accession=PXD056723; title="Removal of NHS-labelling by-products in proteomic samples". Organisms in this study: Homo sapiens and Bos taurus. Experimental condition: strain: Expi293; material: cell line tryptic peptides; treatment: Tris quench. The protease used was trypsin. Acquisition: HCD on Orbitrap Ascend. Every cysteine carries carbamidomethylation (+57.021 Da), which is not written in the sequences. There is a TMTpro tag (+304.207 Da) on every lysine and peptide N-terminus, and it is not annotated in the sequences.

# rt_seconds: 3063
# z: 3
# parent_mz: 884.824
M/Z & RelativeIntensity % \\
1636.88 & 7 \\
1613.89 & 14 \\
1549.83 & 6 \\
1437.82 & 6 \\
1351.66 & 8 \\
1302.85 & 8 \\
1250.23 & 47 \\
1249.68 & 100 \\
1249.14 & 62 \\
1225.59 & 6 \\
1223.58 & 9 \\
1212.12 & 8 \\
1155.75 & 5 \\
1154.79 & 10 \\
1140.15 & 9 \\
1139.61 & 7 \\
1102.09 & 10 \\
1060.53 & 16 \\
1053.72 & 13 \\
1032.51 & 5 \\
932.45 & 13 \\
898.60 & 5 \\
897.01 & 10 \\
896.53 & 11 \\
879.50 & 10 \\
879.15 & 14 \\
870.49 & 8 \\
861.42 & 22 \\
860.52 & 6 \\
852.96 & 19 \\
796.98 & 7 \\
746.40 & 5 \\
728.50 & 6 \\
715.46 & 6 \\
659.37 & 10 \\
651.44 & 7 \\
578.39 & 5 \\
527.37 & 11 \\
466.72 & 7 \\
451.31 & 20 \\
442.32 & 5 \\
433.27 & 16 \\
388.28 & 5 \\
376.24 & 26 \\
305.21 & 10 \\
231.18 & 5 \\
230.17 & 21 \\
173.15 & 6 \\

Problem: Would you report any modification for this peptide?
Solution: None.

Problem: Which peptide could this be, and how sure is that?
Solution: AGPESDAQYQFTGIKK
Estimated confidence: near certain, 99%

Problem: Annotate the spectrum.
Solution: 305.21 intact tag, 433.27 b2, 442.32 y2++, 451.31 y1, 527.37 y4++, 651.44 y6++, 659.37 b4, 715.46 y7++, 746.40 b5, 796.98 y8++, 861.42 b6, 879.15 p-NH3+++, 896.53 y10++, 932.45 b7, 1053.72 y4, 1060.53 b8, 1102.09 y14-NH3++, 1154.79 y5, 1223.58 b9, 1351.66 b10

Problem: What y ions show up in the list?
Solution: y1, y2, y4, y5, y6, y7, y8 and y10.